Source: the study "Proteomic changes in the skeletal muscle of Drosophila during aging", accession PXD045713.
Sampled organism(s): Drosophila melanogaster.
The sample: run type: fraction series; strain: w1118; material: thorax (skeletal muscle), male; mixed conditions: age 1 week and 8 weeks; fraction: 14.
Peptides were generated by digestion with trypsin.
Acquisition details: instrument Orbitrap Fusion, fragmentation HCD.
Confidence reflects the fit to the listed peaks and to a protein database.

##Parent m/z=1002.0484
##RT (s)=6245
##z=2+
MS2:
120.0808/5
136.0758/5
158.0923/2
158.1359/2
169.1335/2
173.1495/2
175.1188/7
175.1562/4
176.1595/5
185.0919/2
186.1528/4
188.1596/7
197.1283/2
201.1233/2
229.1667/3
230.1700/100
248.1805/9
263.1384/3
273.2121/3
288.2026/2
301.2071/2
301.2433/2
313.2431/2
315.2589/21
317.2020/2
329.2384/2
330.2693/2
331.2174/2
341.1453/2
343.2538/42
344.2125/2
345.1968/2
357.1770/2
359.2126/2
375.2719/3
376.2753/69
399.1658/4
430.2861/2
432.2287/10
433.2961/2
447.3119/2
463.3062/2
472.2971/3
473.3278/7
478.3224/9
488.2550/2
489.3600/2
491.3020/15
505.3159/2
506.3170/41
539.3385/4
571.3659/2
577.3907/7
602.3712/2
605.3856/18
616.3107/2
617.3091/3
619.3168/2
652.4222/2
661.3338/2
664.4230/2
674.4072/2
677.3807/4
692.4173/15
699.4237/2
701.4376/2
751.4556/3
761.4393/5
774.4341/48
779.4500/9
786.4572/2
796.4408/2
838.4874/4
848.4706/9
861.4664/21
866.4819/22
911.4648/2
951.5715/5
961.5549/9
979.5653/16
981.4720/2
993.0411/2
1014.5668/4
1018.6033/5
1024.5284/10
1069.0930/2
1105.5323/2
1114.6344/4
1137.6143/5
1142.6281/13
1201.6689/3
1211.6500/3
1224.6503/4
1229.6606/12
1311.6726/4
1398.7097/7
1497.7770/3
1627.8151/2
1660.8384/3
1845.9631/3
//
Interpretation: (tmt)-LYVSSSLYSPWDK(tmt) - 99%
PTMs: a TMT 6/10/11-plex tag on the N-terminus and a TMT 6/10/11-plex tag on K13
Calculated mass: 2002.0817 Da
Share of listed intensity explained: 78%
Observed mass: 2002.082 Da
Residues the ladder does not order: none
Ion assignments: 376.28 -> y1; 491.30 -> y2; 677.38 -> y3; 774.43 -> y4; 861.47 -> y5; 1024.53 -> y6; 1137.61 -> y7; 1224.65 -> y8; 1311.67 -> y9; 1398.71 -> y10; 1497.78 -> y11; 1660.84 -> y12; 343.25 -> b1; 506.32 -> b2; 605.39 -> b3; 692.42 -> b4; 779.45 -> b5; 866.48 -> b6; 979.57 -> b7; 1142.63 -> b8; 1229.66 -> b9; 1627.82 -> b12; 674.41 -> b4-H2O; 761.44 -> b5-H2O; 848.47 -> b6-H2O; 961.55 -> b7-H2O; 1211.65 -> b9-H2O; 315.26 -> a1; 478.32 -> a2; 577.39 -> a3; 664.42 -> a4; 751.46 -> a5; 838.49 -> a6; 951.57 -> a7; 1114.63 -> a8; 1201.67 -> a9; 993.04 -> prec-H2O++; 185.09 -> SP internal; 201.12 -> SL internal; 263.14 -> YV internal; 399.17 -> PWD internal; 136.08 -> imm. Y; 230.17 -> tag ion